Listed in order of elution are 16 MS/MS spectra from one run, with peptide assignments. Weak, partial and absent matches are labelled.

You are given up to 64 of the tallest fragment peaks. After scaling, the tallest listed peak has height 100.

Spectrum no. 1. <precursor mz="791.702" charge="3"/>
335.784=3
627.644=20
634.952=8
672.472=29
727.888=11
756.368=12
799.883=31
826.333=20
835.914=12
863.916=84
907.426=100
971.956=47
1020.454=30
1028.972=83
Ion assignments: 756.368 (y_17^2), 799.883 (y_18^2), 863.916 (y_20^2), 907.426 (y_21^2), 971.956 (y_22^2), 1020.454 (y_23-NH3^2), 1028.972 (y_23^2)
Interpretation: DSINESGASGGSAGTGSNSPGGPPRR isolated at M+1
Confidence in the match: low

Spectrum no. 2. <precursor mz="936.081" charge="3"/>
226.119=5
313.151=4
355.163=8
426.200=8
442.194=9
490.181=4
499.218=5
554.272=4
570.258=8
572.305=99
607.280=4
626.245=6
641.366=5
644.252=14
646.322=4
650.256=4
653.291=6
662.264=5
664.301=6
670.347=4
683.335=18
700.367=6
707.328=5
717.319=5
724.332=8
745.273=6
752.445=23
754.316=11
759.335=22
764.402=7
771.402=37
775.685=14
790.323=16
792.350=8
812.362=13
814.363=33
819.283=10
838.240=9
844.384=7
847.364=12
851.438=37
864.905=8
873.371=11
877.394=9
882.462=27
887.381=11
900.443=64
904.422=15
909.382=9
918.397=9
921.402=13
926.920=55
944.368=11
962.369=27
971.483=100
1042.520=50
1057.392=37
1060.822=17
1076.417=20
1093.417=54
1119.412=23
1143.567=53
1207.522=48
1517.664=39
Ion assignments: 226.119 (int(QP)), 313.151 (int(PSQ)), 355.163 (int(PQE)), 426.200 (int(EAQP)), 442.194 (int(PSQE)), 490.181 (b_5), 499.218 (int(PSQEG)), 570.258 (int(PSQEGA)), 572.305 (y_5), 644.252 (b_7-H2O), 662.264 (b_7), 683.335 (y_6-NH3), 700.367 (y_6), 771.402 (y_7), 790.323 (b_8), 900.443 (y_8), 944.368 (b_10-H2O), 962.369 (b_10), 971.483 (y_9), 1042.520 (y_10), 1093.417 (b_11), 1143.567 (y_11), 1207.522 (y_24-NH3^2)
Interpretation: TTN[+0.9840]GDTAQGDMPSQEGATAAEAQPQEAK isolated at M+1
Confidence in the match: fairly high
Matched intensity: 53%; Backbone bonds with an ion: 12 of 27; Protein: Rhoptry neck protein 10 (RON10, A0A140CWX0)

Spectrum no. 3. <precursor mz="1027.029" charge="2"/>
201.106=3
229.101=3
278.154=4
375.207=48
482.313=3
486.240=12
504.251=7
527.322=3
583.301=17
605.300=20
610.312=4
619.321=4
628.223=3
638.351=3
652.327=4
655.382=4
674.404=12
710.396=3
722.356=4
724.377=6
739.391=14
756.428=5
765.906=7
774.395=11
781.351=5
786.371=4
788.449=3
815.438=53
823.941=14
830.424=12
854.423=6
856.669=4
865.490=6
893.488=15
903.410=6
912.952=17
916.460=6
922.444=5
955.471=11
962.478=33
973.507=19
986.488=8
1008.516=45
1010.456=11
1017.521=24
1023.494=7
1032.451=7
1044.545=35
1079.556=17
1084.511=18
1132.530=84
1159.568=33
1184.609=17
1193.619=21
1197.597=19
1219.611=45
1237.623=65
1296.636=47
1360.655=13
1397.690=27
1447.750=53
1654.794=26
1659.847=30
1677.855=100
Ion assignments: 201.106 (int(PM-CO)), 229.101 (int(PM)), 278.154 (y_2), 375.207 (y_3), 486.240 (y_4-H2O), 504.251 (y_4), 527.322 (b_5), 605.300 (y_5), 610.312 (b_12-H2O^2), 619.321 (b_12^2), 638.351 (b_6-NH3), 655.382 (b_6), 724.377 (b_14^2), 756.428 (b_7), 765.906 (b_15-H2O^2), 815.438 (y_7), 830.424 (b_16-H2O^2), 865.490 (a_8), 893.488 (b_8), 912.952 (y_17^2), 962.478 (y_18^2), 973.507 (y_9), 1008.516 (b_9), 1017.521 (parent-H2O^2), 1044.545 (y_10), 1079.556 (b_10), 1159.568 (y_11), 1219.611 (b_12-H2O), 1237.623 (b_12), 1296.636 (y_12), 1397.690 (y_13), 1447.750 (b_14), 1654.794 (y_15), 1659.847 (b_16-H2O), 1677.855 (b_16)
Interpretation: KVGIEQTHDAGTPITEPMK isolated at M+1
Confidence in the match: high
Matched intensity: 71%; Backbone bonds with an ion: 14 of 18; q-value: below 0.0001; Protein: Superoxide dismutase (BN1205_101410, A0A0F7V5R2)

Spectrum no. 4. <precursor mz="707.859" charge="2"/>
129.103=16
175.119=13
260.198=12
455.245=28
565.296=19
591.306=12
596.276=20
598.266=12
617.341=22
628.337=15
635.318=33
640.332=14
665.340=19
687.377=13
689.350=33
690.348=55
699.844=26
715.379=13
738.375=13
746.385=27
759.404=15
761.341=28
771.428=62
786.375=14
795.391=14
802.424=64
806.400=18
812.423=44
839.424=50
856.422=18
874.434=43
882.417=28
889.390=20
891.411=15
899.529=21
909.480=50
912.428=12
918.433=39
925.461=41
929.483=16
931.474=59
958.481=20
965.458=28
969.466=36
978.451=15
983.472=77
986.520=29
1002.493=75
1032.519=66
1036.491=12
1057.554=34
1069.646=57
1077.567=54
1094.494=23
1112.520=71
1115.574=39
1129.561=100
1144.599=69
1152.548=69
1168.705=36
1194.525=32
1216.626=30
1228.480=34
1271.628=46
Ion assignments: 129.103 (a_2), 565.296 (y_10^2), 689.350 (y_6), 802.424 (y_7), 931.474 (y_8), 969.466 (b_9), 1032.519 (y_9), 1129.561 (y_10)
Interpretation: GVEPTEIENEVAK
Confidence in the match: high
Matched intensity: 18%; Backbone bonds with an ion: 6 of 12; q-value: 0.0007; Protein: 40S ribosomal protein S7 (BN1205_092410, B9PNL1)

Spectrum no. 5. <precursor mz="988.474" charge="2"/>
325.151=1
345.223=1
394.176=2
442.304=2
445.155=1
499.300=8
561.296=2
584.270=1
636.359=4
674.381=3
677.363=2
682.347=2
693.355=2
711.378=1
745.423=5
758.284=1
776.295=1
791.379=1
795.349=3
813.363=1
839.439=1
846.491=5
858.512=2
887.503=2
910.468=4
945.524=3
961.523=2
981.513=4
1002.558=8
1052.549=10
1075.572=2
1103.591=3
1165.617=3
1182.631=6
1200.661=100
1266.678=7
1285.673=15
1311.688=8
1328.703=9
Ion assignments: 345.223 (y_3), 561.296 (y_5), 674.381 (y_6), 745.423 (y_7), 758.284 (b_7-H2O), 776.295 (b_7), 858.512 (y_8), 945.524 (y_9), 1002.558 (y_10), 1103.591 (y_11), 1182.631 (y_12-H2O), 1200.661 (y_12), 1311.688 (y_13-NH3), 1328.703 (y_13)
Interpretation: SMEN[+0.9840]GQQPTGSLALTDAVR
Confidence in the match: fairly high
Matched intensity: 65%; Backbone bonds with an ion: 10 of 18; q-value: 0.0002

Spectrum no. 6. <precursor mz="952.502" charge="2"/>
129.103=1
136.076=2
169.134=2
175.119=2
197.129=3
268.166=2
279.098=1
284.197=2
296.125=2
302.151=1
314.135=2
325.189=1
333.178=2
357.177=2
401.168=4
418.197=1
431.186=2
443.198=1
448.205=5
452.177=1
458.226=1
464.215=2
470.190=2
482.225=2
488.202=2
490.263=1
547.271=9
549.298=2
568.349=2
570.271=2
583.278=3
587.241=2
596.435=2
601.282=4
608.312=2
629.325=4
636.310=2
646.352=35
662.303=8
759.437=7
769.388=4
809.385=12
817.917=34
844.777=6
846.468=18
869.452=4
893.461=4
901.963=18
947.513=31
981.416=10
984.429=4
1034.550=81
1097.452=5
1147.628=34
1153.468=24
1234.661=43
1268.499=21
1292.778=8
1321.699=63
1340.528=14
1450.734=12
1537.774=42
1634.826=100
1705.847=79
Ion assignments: 169.134 (a_2), 175.119 (y_1), 197.129 (b_2), 268.166 (b_3), 296.125 (int(PSE-H2O)), 314.135 (int(PSE)), 401.168 (int(PSES)), 482.225 (int(PAPSE)), 488.202 (int(PSESS)), 549.298 (y_5), 601.282 (int(PSESSL)), 629.325 (y_6-NH3), 646.352 (y_6), 759.437 (y_7), 769.388 (y_15^2), 817.917 (y_16^2), 846.468 (y_8), 901.963 (y_18^2), 947.513 (y_9), 1034.550 (y_10), 1147.628 (y_11), 1234.661 (y_12), 1321.699 (y_13), 1450.734 (y_14), 1537.774 (y_15), 1634.826 (y_16), 1705.847 (y_17)
Interpretation: VPAPSESSLSTSLPSSLSR isolated at M+2
Confidence in the match: high
Matched intensity: 79%; Backbone bonds with an ion: 15 of 18; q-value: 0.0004; Protein: E3 ubiquitin-protein ligase listerin (BN1205_081430, B9QEV3)

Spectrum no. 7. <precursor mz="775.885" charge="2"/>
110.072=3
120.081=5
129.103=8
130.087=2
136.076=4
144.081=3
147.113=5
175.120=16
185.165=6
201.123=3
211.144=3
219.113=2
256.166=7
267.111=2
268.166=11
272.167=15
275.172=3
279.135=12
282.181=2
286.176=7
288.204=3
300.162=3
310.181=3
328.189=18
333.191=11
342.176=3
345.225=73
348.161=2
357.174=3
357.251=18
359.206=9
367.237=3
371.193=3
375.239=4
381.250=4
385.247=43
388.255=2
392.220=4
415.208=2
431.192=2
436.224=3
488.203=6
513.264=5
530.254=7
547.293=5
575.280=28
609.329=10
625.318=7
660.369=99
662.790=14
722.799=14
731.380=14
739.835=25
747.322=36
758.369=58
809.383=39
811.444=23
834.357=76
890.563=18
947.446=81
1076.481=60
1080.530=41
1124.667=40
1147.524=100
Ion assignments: 120.081 (immonium F), 175.120 (y_1), 256.166 (b_3), 342.176 (y_3-NH3), 359.206 (y_3), 575.280 (y_5), 747.322 (y_7), 834.357 (y_8), 947.446 (y_9), 1076.481 (y_10), 1147.524 (y_11)
Interpretation: AALFAEISGDSEPSR isolated at M+1
Confidence in the match: high
Matched intensity: 37%; Backbone bonds with an ion: 9 of 14; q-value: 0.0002; Protein: HEAT repeat-containing protein (TGRH88_032850, A0A7J6K6T1)

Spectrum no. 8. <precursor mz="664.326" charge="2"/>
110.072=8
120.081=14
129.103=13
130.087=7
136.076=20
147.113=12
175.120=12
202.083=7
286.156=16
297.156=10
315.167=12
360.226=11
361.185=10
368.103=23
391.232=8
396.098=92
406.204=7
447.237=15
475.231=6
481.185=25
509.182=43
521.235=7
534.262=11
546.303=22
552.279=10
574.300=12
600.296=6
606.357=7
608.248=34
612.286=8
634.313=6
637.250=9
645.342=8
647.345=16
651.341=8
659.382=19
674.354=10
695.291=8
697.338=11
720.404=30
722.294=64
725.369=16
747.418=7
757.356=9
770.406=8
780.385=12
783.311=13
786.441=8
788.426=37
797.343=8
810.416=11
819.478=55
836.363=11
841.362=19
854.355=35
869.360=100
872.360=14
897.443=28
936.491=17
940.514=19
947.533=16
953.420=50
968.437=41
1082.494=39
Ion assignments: 110.072 (immonium H), 120.081 (immonium F), 129.103 (y_1-H2O), 130.087 (y_1-NH3), 147.113 (y_1), 360.226 (y_3), 361.185 (int(VNF)), 368.103 (a_3), 396.098 (b_3), 475.231 (int(NFVN)), 481.185 (a_4), 509.182 (b_4), 606.357 (y_5), 608.248 (b_5), 720.404 (y_6), 722.294 (b_6), 819.478 (y_7), 841.362 (a_7), 869.360 (b_7), 968.437 (b_8)
Interpretation: C[+39.9949]DHIVNFVNVK
Confidence in the match: medium

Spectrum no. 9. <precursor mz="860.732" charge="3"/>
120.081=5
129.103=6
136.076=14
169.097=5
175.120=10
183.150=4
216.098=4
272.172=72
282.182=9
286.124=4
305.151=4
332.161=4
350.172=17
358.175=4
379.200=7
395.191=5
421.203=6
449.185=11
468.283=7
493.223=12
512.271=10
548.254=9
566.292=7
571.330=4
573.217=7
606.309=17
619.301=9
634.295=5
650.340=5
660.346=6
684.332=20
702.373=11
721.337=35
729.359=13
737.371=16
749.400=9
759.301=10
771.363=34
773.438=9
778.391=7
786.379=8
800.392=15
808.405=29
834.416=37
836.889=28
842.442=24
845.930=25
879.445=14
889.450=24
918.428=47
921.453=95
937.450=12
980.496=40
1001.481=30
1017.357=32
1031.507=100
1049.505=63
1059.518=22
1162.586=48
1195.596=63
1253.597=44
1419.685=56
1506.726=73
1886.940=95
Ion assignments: 129.103 (y_1-H2O), 493.223 (y_5), 573.217 (b_6), 606.309 (y_6), 721.337 (y_7), 834.416 (y_8), 845.930 (y_16^2), 921.453 (y_9), 1017.357 (b_10), 1031.507 (y_10-H2O), 1049.505 (y_10), 1162.586 (y_11)
Interpretation: AAEDADEGEEIASQLQSLDLSDGSK isolated at M+2
Confidence in the match: fairly high
Matched intensity: 32%; Backbone bonds with an ion: 10 of 24; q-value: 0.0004; Protein: DNA replication licensing factor, putative (BN1205_037560, A0A0F7VB69)

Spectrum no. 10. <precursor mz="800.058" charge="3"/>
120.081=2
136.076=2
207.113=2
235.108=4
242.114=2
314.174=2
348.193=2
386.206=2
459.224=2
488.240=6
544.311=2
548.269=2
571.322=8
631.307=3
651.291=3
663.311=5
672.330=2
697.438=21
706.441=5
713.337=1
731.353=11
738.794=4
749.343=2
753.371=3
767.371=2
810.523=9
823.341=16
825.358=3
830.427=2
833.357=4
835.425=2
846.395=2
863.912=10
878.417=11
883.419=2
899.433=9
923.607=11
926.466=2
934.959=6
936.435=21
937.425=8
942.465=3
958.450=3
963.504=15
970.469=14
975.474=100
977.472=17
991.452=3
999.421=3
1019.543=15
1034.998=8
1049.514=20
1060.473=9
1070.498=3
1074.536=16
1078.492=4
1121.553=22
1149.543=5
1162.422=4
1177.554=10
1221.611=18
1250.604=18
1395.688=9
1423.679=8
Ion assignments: 120.081 (immonium F), 242.114 (b_3-H2O), 459.224 (b_5), 488.240 (y_8^2), 571.322 (y_5), 672.330 (b_8), 713.337 (y_6-H2O), 731.353 (y_6), 863.912 (y_15^2), 878.417 (y_7), 899.433 (y_16^2), 934.959 (y_17^2), 958.450 (y_8-NH3), 970.469 (y_18^2), 975.474 (y_8), 991.452 (b_11), 1060.473 (b_12-H2O), 1074.536 (y_9), 1078.492 (b_12), 1177.554 (b_13), 1221.611 (y_10), 1395.688 (a_15), 1423.679 (b_15)
Interpretation: STAAQAAAPAESVFVPFC[+57.0215]PELGR and a sodium ion in place of a proton (+21.982 Da), position not fixed by the fragments
Confidence in the match: fairly high

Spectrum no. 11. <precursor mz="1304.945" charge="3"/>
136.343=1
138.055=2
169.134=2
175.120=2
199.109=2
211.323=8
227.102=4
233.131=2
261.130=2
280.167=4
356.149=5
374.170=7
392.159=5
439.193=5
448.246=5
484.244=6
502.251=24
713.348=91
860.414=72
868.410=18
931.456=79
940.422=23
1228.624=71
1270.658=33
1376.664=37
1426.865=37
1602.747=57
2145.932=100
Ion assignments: 199.109 (int(TP)), 227.102 (int(PE)), 233.131 (a_2), 261.130 (b_2), 356.149 (int(PEE)), 374.170 (int(PEF)), 484.244 (y_4-H2O), 502.251 (y_4), 713.348 (y_6), 860.414 (y_7), 868.410 (b_8), 931.456 (y_8), 1228.624 (y_11)
Interpretation: M[+15.9949]LAAFGFNDNLLTVDAQC[+57.0215]TPDPEFPTVAFPNPEEK isolated at M+1
Confidence in the match: low
Runners-up: M[+15.9949]LAAFGFNDN[+0.9840]LLTVDAQC[+57.0215]TPDPEFPTVAFPNPEEK, very low
A deamidated peptide is hard to tell from a heavier isotope of the unmodified one.

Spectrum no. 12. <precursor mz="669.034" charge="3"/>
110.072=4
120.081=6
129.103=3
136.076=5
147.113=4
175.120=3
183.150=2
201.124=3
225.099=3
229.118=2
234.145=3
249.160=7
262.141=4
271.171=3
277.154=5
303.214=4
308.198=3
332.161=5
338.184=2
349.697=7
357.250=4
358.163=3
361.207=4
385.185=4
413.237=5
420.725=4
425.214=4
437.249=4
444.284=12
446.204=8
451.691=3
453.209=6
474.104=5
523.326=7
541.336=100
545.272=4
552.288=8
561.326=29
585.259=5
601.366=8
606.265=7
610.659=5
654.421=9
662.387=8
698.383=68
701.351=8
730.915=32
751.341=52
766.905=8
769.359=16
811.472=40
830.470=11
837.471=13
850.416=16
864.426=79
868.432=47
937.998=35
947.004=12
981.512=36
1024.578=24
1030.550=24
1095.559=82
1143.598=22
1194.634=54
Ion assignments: 110.072 (immonium H), 129.103 (y_1-H2O), 147.113 (y_1), 201.124 (int(SL)), 225.099 (int(HS)), 262.141 (y_2), 332.161 (b_2), 338.184 (int(LHS)), 349.697 (y_6^2), 361.207 (y_3), 385.185 (b_6^2), 437.249 (int(HSVL)), 446.204 (b_3), 545.272 (b_4), 561.326 (y_5), 662.387 (y_12^2), 698.383 (y_6), 730.915 (y_13^2), 769.359 (b_6), 811.472 (y_7), 837.471 (y_15^2), 850.416 (b_7-H2O), 868.432 (b_7), 937.998 (y_16-NH3^2), 981.512 (b_8), 1024.578 (y_9), 1095.559 (b_9), 1194.634 (b_10)
Interpretation: IW[+31.9898]NVHSVLNVLHSLVDK
Confidence in the match: fairly high
Matched intensity: 55%; Backbone bonds with an ion: 14 of 16; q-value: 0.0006; Protein: Eukaryotic translation initiation factor 3 subunit L (EIF3L, Q9Y262)

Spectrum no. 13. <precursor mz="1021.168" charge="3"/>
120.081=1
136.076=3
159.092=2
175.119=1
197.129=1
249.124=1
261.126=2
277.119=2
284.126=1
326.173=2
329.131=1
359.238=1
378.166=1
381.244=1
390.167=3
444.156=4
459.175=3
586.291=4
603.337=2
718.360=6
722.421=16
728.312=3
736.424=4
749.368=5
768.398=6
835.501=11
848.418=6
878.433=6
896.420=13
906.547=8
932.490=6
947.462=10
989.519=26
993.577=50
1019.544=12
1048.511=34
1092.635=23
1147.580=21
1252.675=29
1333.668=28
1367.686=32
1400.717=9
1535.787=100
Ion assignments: 120.081 (immonium F), 136.076 (immonium Y), 159.092 (immonium W), 381.244 (b_4), 603.337 (y_5), 718.360 (y_6), 736.424 (b_7), 947.462 (y_8), 1048.511 (y_9), 1147.580 (y_10), 1333.668 (y_11), 1400.717 (b_13)
Interpretation: LPVALQNLSSN[+0.9840]FDYYWVTTQDDDLIK isolated at M+2
Confidence in the match: medium
Runners-up: LPVALQN[+0.9840]LSSNFDYYWVTTQDDDLIK isolated at M+2, very low

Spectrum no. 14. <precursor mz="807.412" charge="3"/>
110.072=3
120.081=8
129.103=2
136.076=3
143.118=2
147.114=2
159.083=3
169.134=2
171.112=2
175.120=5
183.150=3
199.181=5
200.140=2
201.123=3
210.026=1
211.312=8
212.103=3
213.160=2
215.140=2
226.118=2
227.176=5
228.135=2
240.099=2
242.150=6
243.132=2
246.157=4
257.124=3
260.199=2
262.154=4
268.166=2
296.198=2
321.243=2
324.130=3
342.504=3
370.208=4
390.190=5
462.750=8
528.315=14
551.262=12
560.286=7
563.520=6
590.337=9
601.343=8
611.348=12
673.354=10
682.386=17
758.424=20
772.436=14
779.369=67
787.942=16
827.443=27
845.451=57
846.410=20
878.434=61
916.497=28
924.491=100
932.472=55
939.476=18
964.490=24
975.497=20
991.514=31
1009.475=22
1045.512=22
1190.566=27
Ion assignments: none
Interpretation: no confident match

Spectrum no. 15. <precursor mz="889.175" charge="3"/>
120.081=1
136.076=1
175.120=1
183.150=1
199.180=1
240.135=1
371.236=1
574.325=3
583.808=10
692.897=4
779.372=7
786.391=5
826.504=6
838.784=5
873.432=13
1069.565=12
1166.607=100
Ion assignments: 199.180 (a_2), 574.325 (y_5), 583.808 (y_11^2), 826.504 (b_8), 873.432 (y_8), 1166.607 (y_11)
Interpretation: LIASTQVISSLASLLPPVSPDQAVEK isolated at M+2
Confidence in the match: low

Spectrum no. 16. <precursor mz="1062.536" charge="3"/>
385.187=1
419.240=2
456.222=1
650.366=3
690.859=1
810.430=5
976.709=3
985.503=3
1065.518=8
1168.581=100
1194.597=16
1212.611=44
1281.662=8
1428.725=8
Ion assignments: 419.240 (y_3), 650.366 (b_6), 690.859 (b_13^2), 810.430 (y_6), 1065.518 (b_10), 1168.581 (y_10), 1194.597 (b_11-H2O), 1212.611 (b_11), 1281.662 (y_11), 1428.725 (y_12)
Interpretation: HSLAQLGQETFPAFSAAFLPSSSPFFPFR isolated at M+1
Confidence in the match: fairly high
Matched intensity: 96%; Backbone bonds with an ion: 9 of 28; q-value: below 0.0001; Protein: Pantoate--beta-alanine ligase (BN1205_080570, A0A0F7V4N9)

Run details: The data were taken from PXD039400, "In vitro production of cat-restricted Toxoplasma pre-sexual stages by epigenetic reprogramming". The study covers Homo sapiens and Toxoplasma gondii RH. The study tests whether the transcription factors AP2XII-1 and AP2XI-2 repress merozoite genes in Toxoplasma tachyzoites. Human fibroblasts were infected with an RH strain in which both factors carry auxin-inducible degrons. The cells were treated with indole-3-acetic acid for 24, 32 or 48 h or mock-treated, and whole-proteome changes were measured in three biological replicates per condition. The sample: strain: RH AP2XII-1 mAID / AP2XI-2 mAID; material: infected human foreskin fibroblast cells; genotype: AP2XII-1 and AP2XI-2 conditional double knockdown (auxin-inducible degron); treatment: indole-3-acetic acid (AP2 depletion); time: 48 h; medium: DMEM with 10% fetal bovine serum. Protease for the digest: trypsin. MS instrument: Q Exactive HF.